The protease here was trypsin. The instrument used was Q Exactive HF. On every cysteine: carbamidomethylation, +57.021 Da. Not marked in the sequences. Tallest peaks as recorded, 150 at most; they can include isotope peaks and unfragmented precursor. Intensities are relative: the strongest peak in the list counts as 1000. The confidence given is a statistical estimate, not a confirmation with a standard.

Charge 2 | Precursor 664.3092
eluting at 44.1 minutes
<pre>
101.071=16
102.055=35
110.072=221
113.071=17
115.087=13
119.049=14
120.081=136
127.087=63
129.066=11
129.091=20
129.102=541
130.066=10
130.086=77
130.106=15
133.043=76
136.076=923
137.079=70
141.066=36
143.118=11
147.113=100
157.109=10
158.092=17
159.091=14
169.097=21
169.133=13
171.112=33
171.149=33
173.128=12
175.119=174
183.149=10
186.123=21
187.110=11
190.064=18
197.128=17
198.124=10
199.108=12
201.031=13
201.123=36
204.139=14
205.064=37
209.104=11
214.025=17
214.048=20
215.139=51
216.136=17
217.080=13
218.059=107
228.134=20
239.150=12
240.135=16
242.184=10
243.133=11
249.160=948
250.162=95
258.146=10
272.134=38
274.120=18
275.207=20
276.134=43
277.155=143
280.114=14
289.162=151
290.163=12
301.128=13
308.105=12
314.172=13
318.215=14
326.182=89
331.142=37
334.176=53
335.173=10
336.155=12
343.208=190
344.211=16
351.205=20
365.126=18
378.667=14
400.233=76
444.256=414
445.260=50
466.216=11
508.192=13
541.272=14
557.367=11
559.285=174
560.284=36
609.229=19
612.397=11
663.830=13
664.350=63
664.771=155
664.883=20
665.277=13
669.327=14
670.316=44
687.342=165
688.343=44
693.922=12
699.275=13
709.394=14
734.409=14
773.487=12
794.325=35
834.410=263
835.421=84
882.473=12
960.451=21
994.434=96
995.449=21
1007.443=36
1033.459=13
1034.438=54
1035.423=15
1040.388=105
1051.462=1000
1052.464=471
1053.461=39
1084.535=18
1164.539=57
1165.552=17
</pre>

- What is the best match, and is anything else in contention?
  YIGCFQDTPAR
Confidence: near certain, 99%

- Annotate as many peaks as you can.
  1051.462 (y9), 249.160 (a2), 136.076 (Y immonium), 1052.464 (y9 isotope), 444.256 (y4), 834.410 (y7), 343.208 (y3), 559.285 (y5), 175.119 (y1), 687.342 (y6), 277.155 (b2), 120.081 (F immonium), 218.059 (internal GC), 994.434 (y8), 250.162 (a2 isotope), 326.182 (y3-NH3), 835.421 (y7 isotope), 133.043 (C(cam) immonium), 137.079 (Y immonium isotope), 1164.539 (y10), 1034.438 (y9-NH3), 334.176 (b3), 445.260 (y4 isotope), 670.316 (y6-NH3), 688.343 (y6 isotope), 276.134 (internal FQ), 1053.461 (y9 2nd isotope), 331.142 (internal IGC), 560.284 (y5 isotope), 171.112 (internal IG), 169.097 (internal PA), 365.126 (internal GCF), 190.064 (internal GC-CO), 1165.552 (y10 isotope), 158.092 (y1-NH3), 101.071 (Q immonium), 344.211 (y3 isotope), 280.114 (internal CF-CO), 541.272 (y5-H2O), 669.327 (y6-H2O), 217.080 (internal DT), 1033.459 (y9-H2O), 199.108 (internal TP), 308.105 (internal CF), 143.118 (internal IG-CO), 335.173 (y6-H2O^2+), 157.109 (y1-H2O)